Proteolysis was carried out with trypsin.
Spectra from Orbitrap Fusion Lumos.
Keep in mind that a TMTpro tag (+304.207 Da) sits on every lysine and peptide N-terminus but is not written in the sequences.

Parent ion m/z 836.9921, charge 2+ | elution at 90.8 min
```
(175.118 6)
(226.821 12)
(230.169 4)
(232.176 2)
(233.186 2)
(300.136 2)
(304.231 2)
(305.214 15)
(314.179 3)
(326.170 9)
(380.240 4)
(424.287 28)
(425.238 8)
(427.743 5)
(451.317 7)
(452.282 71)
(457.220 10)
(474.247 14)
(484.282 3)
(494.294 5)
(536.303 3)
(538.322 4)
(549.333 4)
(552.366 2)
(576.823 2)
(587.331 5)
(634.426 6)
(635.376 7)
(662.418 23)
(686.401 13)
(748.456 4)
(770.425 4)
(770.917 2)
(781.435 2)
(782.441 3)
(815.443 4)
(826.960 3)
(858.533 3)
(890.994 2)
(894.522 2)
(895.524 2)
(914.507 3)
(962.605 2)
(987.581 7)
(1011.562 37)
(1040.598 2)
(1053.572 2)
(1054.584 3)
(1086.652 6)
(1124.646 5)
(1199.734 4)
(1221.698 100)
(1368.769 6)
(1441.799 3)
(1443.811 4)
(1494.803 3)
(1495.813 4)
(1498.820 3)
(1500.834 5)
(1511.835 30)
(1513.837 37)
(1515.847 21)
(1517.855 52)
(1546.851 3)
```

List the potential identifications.
FPLPVEVIPMAR, 0.99

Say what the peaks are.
{"175.12": "y1", "474.25": "y4", "587.33": "y5", "686.40": "y6", "815.44": "y7", "914.51": "y8", "1011.56": "y9", "1124.65": "y10", "1221.70": "y11", "452.28": "b1", "549.33": "b2", "662.42": "b3", "858.53": "b5", "987.58": "b6", "1086.65": "b7", "1199.73": "b8", "457.22": "y4-NH3", "424.29": "a1", "634.43": "a3", "300.14": "int PMA", "326.17": "int PVE", "425.24": "int PVEV", "536.30": "int PLPVE", "538.32": "int PVEVI", "635.38": "int PLPVEV", "305.21": "whole tag"}

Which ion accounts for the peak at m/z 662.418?
The ion b3 gives the peak at m/z 662.418; it corresponds to the first 3 residues (FPL), charge 1+.